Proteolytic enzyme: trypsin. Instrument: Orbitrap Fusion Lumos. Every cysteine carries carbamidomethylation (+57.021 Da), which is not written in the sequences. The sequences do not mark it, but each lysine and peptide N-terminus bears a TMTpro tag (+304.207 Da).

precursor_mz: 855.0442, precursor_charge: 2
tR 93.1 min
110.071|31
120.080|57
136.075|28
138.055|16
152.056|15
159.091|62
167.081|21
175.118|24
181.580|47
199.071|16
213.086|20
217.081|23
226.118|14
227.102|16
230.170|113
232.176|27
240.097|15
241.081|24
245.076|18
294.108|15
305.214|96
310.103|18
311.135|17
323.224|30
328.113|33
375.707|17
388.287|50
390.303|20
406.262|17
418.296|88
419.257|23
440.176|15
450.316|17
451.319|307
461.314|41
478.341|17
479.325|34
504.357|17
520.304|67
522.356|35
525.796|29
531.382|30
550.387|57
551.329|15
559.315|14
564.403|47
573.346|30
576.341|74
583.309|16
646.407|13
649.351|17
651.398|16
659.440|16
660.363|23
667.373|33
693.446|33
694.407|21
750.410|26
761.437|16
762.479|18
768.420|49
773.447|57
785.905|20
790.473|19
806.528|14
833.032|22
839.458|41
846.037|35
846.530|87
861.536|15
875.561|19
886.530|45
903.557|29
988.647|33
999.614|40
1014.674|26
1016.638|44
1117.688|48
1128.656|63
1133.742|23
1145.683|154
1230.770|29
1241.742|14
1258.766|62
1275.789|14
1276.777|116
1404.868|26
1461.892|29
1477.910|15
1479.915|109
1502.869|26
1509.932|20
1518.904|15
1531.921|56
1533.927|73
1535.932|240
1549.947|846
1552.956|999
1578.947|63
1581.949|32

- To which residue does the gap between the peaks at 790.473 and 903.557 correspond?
  Gap: 113.084 | Match: leucine or isoleucine (L/I) | Residue mass: 113.084

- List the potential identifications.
  - SRLELLELK (confidence 0.95)

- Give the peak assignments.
  305.214	cleaved tag
451.319	y1
564.403	y2
573.346	b7++
693.446	y3
762.479	a4
773.447	b4-NH3
790.473	b4
806.528	y4
846.037	precursor-H2O++
846.530	precursor-NH3++
875.561	a5
886.530	b5-NH3
903.557	b5
988.647	a6
999.614	b6-NH3
1016.638	b6
1117.688	a7
1128.656	b7-NH3
1145.683	b7
1230.770	a8
1241.742	b8-NH3
1258.766	b8

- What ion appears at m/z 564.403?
  The ion observed at m/z 564.403 is y2. It represents the last 2 residues (LK), charge 1+.